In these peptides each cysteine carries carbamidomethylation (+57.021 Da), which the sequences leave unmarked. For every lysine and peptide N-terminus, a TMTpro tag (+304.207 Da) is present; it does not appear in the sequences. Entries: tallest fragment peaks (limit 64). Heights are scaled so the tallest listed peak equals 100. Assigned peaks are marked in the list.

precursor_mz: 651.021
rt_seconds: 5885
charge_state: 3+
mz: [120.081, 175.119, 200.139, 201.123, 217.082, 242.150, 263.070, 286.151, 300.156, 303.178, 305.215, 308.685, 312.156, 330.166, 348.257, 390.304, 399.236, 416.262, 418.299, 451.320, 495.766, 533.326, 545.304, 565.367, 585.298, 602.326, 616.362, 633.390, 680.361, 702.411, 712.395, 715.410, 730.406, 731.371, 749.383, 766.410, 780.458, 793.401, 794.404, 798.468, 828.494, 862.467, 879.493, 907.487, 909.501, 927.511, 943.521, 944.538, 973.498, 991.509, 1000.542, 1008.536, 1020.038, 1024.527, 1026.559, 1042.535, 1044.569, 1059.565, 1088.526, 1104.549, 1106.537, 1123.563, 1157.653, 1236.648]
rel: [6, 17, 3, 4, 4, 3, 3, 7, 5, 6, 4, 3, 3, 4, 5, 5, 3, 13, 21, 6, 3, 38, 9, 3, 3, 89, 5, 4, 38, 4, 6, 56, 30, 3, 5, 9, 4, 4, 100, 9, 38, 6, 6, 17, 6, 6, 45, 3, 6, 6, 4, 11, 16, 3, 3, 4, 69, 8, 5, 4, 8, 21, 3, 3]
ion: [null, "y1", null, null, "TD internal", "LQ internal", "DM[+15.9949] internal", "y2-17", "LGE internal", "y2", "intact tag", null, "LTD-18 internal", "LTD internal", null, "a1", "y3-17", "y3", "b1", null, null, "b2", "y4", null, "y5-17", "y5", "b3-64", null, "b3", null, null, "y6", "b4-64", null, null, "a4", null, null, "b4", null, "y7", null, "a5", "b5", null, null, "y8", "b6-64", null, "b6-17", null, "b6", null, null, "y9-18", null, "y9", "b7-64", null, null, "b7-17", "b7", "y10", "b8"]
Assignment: IDM[+15.9949]NLTDLLGELQR
ID confidence: almost certain
Alternative assignments: n/a
Mods: oxidation on M3 | Theoretical neutral mass: 1950.0417 Da | Order taken from the database: none

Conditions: Source species: Rattus norvegicus. Recorded for this sample: material: hippocampus; time: aged (70 weeks old at start); tmt mix: ethanol gavage and water gavage rats; fraction: 4. Digest: trypsin. Acquisition was done on Q Exactive HF.